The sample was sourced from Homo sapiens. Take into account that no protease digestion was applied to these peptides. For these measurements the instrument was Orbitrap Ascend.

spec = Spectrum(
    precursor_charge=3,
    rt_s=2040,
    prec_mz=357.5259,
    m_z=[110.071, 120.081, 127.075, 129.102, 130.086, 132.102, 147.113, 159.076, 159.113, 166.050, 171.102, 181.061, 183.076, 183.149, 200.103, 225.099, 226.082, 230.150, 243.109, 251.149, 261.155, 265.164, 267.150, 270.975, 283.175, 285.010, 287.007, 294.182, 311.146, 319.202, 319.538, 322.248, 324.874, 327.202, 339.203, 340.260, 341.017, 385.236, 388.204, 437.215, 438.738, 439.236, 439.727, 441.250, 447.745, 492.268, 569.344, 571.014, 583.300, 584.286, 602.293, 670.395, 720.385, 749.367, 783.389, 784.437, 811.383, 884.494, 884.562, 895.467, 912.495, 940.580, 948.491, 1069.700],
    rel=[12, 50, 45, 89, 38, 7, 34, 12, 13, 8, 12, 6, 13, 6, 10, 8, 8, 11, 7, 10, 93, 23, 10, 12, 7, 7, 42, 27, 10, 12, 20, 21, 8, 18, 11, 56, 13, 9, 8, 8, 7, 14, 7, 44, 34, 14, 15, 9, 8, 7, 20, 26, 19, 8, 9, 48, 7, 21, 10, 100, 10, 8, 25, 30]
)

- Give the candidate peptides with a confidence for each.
  SAQNTKFFK (confidence 99%)

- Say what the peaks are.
  895.467 = y7-NH3, 129.102 = y1-H2O, 120.081 = immonium F, 784.437 = y6, 441.250 = y3, 130.086 = y1-NH3, 447.745 = y7-H2O 2+, 147.113 = y1, 294.182 = y2, 670.395 = y5, 569.344 = y4, 492.268 = y8 2+, 159.076 = b2, 912.495 = y7

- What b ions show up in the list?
  b2.